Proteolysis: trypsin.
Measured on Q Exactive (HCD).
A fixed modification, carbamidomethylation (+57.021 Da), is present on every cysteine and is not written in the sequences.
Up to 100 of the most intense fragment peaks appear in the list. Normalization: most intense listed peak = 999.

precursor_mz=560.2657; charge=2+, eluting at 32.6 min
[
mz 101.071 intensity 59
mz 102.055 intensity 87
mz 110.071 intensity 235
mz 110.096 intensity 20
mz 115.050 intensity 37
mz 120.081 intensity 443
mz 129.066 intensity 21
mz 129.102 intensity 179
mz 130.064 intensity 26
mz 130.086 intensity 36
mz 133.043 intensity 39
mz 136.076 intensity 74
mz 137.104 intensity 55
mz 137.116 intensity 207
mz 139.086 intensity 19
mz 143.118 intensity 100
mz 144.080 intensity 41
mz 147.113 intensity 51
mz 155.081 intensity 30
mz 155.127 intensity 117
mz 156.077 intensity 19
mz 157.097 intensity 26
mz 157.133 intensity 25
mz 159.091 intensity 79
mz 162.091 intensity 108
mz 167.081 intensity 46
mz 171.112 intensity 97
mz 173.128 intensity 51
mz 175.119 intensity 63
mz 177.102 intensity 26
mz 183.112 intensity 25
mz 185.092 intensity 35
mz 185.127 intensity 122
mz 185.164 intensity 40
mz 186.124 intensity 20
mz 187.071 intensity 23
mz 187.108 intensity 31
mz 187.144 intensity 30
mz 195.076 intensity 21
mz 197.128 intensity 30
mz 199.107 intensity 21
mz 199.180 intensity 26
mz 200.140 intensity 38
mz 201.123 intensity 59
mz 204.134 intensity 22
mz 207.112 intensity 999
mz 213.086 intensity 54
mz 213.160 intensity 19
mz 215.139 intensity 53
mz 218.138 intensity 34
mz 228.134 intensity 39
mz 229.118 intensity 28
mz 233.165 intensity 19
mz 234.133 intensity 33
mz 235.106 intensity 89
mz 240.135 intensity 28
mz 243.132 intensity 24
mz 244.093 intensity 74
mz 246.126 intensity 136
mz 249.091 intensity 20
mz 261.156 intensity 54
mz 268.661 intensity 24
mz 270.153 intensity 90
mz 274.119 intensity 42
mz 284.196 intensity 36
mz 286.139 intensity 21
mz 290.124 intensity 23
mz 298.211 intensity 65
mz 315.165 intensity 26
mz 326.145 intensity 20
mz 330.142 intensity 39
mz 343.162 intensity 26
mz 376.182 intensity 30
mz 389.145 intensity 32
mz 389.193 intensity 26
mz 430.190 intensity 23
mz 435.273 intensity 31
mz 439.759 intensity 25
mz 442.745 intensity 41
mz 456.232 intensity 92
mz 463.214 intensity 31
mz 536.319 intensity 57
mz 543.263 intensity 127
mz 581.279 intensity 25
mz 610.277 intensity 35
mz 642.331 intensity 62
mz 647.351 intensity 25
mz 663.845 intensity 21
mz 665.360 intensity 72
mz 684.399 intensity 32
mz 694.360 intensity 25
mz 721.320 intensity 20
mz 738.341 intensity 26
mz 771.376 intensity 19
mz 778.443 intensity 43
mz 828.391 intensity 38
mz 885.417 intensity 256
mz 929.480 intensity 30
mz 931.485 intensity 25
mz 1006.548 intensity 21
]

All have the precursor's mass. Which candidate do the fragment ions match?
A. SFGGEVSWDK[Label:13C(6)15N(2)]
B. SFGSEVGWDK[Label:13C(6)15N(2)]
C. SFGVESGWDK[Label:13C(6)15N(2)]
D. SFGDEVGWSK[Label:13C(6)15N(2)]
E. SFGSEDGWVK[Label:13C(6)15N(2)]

A, which is SFGGEVSWDK[Label:13C(6)15N(2)].

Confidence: high
Assigned peaks: 102.055 Imm-E | 120.081 Imm-F | 137.116 y1-H2O | 155.127 y1 | 159.091 Imm-W | 207.112 a2 | 235.106 b2 | 244.093 internal GGE | 270.153 y2 | 274.119 b3-H2O | 286.139 internal GEV | 343.162 internal GGEV | 389.145 internal SWD | 456.232 y3 | 543.263 y4 | 642.331 y5 | 771.376 y6 | 828.391 y7 | 885.417 y8